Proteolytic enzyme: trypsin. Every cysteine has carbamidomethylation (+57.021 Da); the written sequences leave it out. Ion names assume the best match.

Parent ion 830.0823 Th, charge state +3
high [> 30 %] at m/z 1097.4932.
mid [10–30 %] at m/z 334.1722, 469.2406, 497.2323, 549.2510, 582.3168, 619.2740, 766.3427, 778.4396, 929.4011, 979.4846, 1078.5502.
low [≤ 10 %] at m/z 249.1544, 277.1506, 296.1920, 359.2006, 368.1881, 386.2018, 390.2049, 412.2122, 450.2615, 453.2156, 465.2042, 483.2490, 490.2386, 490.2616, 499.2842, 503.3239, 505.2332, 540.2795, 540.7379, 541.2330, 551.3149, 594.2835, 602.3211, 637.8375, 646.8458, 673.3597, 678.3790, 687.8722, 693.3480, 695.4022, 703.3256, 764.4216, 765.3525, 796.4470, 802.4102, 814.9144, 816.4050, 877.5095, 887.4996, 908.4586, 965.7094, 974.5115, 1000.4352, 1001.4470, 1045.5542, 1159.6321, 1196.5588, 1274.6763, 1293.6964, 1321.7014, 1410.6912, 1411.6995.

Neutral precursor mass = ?
M = (m/z − 1.00728) × 3 = 2487.225 Da.

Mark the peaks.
{"249.1544": "a2+", "277.1506": "b2+", "334.1722": "b3+", "386.2018": "int VTNA", "390.2049": "y3+", "412.2122": "int PVTN", "465.2042": "y7++", "469.2406": "a4+", "483.2490": "int PVTNA", "497.2323": "b4+", "505.2332": "y4+", "540.7379": "y9-NH3++", "549.2510": "y9++", "582.3168": "int PVTNAV", "594.2835": "b5+", "619.2740": "y5+", "693.3480": "b6+", "766.3427": "y6+", "908.4586": "b8+", "929.4011": "y7+", "979.4846": "b9+", "1000.4352": "y8+", "1001.4470": "y8+ iso1", "1078.5502": "b10+", "1097.4932": "y9+", "1196.5588": "y10+", "1274.6763": "b12-H2O+", "1410.6912": "y12+"}

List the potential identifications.
YLGYPVTNAVITVPAYFNDSQR
How sure: 99%
Could also be: nothing close

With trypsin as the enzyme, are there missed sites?
No missed sites.

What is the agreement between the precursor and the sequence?
The mass error is -7.4 ppm, as the calculated m/z is 830.0884.